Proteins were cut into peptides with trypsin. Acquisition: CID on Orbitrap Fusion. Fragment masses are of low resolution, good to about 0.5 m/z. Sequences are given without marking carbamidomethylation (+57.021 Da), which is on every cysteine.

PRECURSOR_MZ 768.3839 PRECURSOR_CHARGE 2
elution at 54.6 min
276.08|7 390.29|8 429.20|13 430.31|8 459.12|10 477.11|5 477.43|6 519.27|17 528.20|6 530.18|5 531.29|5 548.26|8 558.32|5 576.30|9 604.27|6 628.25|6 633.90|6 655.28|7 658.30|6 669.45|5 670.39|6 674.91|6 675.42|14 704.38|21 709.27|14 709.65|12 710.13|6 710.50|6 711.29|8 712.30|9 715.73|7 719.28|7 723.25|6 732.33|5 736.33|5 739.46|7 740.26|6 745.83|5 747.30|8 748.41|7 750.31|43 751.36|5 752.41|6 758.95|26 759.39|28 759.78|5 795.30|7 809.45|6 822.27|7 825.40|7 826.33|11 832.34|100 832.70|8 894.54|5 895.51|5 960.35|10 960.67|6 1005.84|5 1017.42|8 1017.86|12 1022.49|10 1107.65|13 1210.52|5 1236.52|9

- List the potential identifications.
  VSLEFKPTDENTR, probability 99%

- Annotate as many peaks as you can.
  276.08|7 [y2] 390.29|8 [y3] 429.20|13 [b4] 430.31|8 [?] 459.12|10 [?] 477.11|5 [?] 477.43|6 [?] 519.27|17 [y4] 528.20|6 [?] 530.18|5 [?] 531.29|5 [?] 548.26|8 [a5] 558.32|5 [b5-H2O] 576.30|9 [b5] 604.27|6 [?] 628.25|6 [?] 633.90|6 [?] 655.28|7 [?] 658.30|6 [?] 669.45|5 [?] 670.39|6 [?] 674.91|6 [?] 675.42|14 [y11²⁺] 704.38|21 [b6] 709.27|14 [?] 709.65|12 [?] 710.13|6 [?] 710.50|6 [?] 711.29|8 [?] 712.30|9 [?] 715.73|7 [?] 719.28|7 [?] 723.25|6 [?] 732.33|5 [?] 736.33|5 [?] 739.46|7 [?] 740.26|6 [?] 745.83|5 [?] 747.30|8 [?] 748.41|7 [?] 750.31|43 [?] 751.36|5 [?] 752.41|6 [?] 758.95|26 [?] 759.39|28 [precursor-H2O²⁺] 759.78|5 [?] 795.30|7 [?] 809.45|6 [?] 822.27|7 [?] 825.40|7 [?] 826.33|11 [?] 832.34|100 [y7] 832.70|8 [?] 894.54|5 [?] 895.51|5 [?] 960.35|10 [y8] 960.67|6 [?] 1005.84|5 [?] 1017.42|8 [b9] 1017.86|12 [?] 1022.49|10 [?] 1107.65|13 [y9] 1210.52|5 [?] 1236.52|9 [y10]

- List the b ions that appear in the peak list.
  b4, b5, b6 and b9.

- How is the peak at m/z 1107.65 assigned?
  At m/z 1107.65: y9, corresponding to the last 9 residues (FKPTDENTR), charge 1+.

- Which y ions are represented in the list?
  y2, y3, y4, y7, y8, y9, y10 and y11.